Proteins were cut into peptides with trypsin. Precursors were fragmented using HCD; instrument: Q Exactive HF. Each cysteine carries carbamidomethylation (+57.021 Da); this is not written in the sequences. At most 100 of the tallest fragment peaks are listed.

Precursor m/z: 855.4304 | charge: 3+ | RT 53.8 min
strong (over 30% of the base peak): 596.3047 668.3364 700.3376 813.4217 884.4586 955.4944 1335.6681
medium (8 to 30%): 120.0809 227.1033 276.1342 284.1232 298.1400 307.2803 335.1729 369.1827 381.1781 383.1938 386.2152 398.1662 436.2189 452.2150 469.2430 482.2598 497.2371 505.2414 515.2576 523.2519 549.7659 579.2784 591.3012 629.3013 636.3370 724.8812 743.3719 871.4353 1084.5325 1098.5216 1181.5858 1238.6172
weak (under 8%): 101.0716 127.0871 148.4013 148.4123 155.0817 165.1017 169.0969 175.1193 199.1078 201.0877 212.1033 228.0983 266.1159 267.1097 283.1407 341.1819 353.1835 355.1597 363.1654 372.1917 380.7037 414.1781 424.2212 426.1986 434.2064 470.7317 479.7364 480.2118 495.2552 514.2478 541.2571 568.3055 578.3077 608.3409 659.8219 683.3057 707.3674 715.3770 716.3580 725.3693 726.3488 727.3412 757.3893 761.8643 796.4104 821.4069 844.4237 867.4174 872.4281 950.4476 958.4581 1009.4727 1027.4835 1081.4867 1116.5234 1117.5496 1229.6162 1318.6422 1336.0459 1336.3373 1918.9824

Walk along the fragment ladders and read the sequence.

The precursor appears at m/z 855.4304 with charge 3+; its neutral mass is 2563.269 Da.

Series: y; read from: C-terminus; start: water plus a proton (19.018):
y1 175.1193: +156.1015 = R
y3 386.2152: +211.0959 = tentatively N + P, order unknown
y4 515.2576: +129.0424 = E
y5 629.3013: +114.0437 = N
y6 700.3376: +71.0363 = A
y7 813.4217: +113.0841 = L/I
y8 884.4586: +71.0369 = A
y9 955.4944: +71.0358 = A
y10 1084.5325: +129.0381 = E
y11 1181.5858: +97.0533 = P
y12 1238.6172: +57.0314 = G
y13 1335.6681: +97.0509 = P
Mass difference, last y ion to MH+: 1228.61 = residues not identified by this step

b ions in order from the N-terminus, measured from a proton (1.007):
b2 212.1033: +211.0960 = tentatively N + P, order unknown
b3 283.1407: +71.0374 = A
b4 398.1662: +115.0255 = D
b5 497.2371: +99.0709 = V
b6 596.3047: +99.0676 = V
b7 743.3719: +147.0672 = F
b8 871.4353: +128.0634 = Q
b9 958.4581: +87.0228 = S
b11 1116.5234: +158.0653 = tentatively A + S, or G + T, order unknown
b12 1229.6162: +113.0928 = L/I

Reading, N- to C-terminus: [gap 211.0960]ADVVFQS[gap 158.0653]LPGPEAALANE[gap 211.0959]R (unresolved stretches are given as masses). Leu and Ile weigh the same, so both are written L.

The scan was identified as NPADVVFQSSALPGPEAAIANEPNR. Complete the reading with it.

NP accounts for the 211.0960 gap (calc. 211.096).
SA accounts for the 158.0653 gap (calc. 158.069).
PN accounts for the 211.0959 gap (calc. 211.096).
Peptide mass: 2563.267 Da (calculated).

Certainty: 99%
Fragment matches: 101.0716 = imm. Q; 120.0809 = imm. F; 127.0871 = internal PG-CO; 155.0817 = internal PG; 169.0969 = internal PA; 175.1193 = y1; 199.1078 = internal PE-CO; 201.0877 = internal EA; 212.1033 = b2; 227.1033 = internal PE; 266.1159 = b3-NH3; 276.1342 = internal FQ; 283.1407 = b3; 284.1232 = internal PAD; 298.1400 = internal PEA; 355.1597 = internal GPEA; 363.1654 = internal FQS; 381.1781 = internal PGPE; 383.1938 = internal PADV; 386.2152 = y3; 398.1662 = b4; 452.2150 = internal PGPEA; 469.2430 = y9-H2O++; 480.2118 = b5-NH3; 482.2598 = internal PADVV; 497.2371 = b5; 515.2576 = y4; 523.2519 = internal PGPEAA; 568.3055 = a6; 579.2784 = b6-NH3; 591.3012 = y11++; 596.3047 = b6; 629.3013 = y5; 659.8219 = y13-NH3++; 668.3364 = y13++; 683.3057 = y6-NH3; 700.3376 = y6; 715.3770 = a7; 724.8812 = y14++; 725.3693 = b7-H2O; 726.3488 = b7-NH3; 743.3719 = b7; 813.4217 = y7; 871.4353 = b8; 884.4586 = y8; 955.4944 = y9; 958.4581 = b9; 1027.4835 = b10-H2O; 1084.5325 = y10; 1098.5216 = b11-H2O; 1116.5234 = b11; 1181.5858 = y11; 1229.6162 = b12; 1238.6172 = y12; 1318.6422 = y13-NH3; 1335.6681 = y13